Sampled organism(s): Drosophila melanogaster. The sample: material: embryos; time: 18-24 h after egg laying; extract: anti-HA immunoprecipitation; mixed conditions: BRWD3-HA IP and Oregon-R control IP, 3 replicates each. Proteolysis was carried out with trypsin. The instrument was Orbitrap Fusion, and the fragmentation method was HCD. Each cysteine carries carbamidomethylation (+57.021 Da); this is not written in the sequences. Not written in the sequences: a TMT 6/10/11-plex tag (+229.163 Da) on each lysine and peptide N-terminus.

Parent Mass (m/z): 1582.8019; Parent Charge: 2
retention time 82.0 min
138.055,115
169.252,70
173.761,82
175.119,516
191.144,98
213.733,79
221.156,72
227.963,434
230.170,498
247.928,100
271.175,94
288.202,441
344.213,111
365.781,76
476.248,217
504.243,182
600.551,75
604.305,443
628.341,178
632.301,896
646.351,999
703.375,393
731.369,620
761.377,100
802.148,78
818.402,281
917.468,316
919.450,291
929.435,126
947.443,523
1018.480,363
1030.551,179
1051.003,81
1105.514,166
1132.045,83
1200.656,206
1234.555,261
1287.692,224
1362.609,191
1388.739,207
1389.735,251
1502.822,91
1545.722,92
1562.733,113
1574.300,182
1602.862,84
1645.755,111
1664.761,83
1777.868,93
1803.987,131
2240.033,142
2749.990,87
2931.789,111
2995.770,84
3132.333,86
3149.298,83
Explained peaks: 175.12 [y1], 230.17 [intact tag], 271.18 [y2-NH3], 288.20 [y2], 344.21 [b2], 476.25 [a3], 504.24 [b3], 604.31 [a4], 628.34 [y5-H2O], 632.30 [b4], 646.35 [y5], 703.38 [a5], 731.37 [b5], 761.38 [y6], 818.40 [b6], 917.47 [y8], 919.45 [a7], 929.44 [b7-H2O], 947.44 [b7], 1018.48 [b8], 1030.55 [y9], 1105.51 [b9], 1200.66 [y11], 1234.56 [b10], 1287.69 [y12], 1362.61 [b11], 1388.74 [y13], 1389.74 [y13 iso1], 1562.73 [b13], 1602.86 [y15], 1645.76 [b14-H2O]
Proposed peptide: GGCQVSEASEQSLTITSGLLGVDQTELR (very strong, 99%)
Elemental formula: C128[13C]4H223N36[15N]O50S
Share of listed intensity explained: 78%
Cleavages seen: 20 of 27
Stretches of unproven order: G1-G2, S12-L13, T14-I15, G18-L19, G21-V22, Q24-E26